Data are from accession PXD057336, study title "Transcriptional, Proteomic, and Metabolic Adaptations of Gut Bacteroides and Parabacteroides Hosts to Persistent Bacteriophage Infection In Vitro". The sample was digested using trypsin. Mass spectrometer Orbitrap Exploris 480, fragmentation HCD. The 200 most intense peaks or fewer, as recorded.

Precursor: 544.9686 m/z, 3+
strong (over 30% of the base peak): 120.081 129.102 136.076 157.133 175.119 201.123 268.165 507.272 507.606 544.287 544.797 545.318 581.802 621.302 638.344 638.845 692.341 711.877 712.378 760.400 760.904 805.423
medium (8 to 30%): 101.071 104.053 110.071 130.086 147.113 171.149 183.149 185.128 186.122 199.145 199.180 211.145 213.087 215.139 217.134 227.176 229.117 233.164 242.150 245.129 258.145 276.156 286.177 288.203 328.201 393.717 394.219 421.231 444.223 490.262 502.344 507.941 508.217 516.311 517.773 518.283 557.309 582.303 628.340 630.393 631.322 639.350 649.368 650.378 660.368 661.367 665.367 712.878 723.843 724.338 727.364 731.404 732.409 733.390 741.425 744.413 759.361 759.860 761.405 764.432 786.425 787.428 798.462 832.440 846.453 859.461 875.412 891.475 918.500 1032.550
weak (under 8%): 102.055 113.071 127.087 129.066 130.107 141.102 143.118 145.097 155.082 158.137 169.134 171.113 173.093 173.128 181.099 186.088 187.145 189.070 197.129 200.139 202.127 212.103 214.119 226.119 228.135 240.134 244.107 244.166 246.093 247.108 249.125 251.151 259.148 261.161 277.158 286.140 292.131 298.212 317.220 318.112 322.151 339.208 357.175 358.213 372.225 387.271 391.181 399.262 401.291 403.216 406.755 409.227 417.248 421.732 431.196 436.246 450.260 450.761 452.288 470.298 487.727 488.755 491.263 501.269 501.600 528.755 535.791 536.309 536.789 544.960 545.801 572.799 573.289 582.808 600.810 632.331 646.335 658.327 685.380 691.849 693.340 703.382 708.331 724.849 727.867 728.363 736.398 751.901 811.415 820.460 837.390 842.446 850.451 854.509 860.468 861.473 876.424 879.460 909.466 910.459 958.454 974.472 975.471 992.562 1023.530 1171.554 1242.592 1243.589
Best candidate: LPFLQYSENRPLR, probability 0.99
Mods: none
Molecular formula: C75H117N21O20
Calculated monoisotopic mass: 1631.8784 Da
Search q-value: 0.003
Observed mass: 1631.884 Da
Residues the ladder does not order: S7-E8, N9-P11
Interpreted peaks: 175.119 y1 | 288.203 y2 | 328.201 y5(2+) | 436.246 y7(2+) | 517.773 y8(2+) | 581.802 y9(2+) | 638.344 y10(2+) | 711.877 y11(2+) | 760.400 y12(2+) | 507.272 y12(3+) | 211.145 b2 | 358.213 b3 | 572.799 y9-H2O(2+) | 573.289 y9-NH3(2+) | 744.413 b6-H2O | 183.149 a2 | 101.071 immonium Q | 102.055 immonium E | 120.081 immonium F | 136.076 immonium Y | 507.606 y12(3+) iso1 | 507.941 y12(3+) iso2 | 582.303 y9(2+) iso1 | 582.808 y9(2+) iso2 | 638.845 y10(2+) iso1 | 639.350 y10(2+) iso2 | 712.378 y11(2+) iso1 | 712.878 y11(2+) iso2 | 760.904 y12(2+) iso1 | 761.405 y12(2+) iso2
Looks chimeric with: ATILALGEM(+15.99)R/2 at m/z 545.80, with 173.093 b2 | 286.177 b3 | 399.262 b4 | 470.298 b5 | 508.217 y4 | 621.302 y5 | 692.341 y6 | 805.423 y7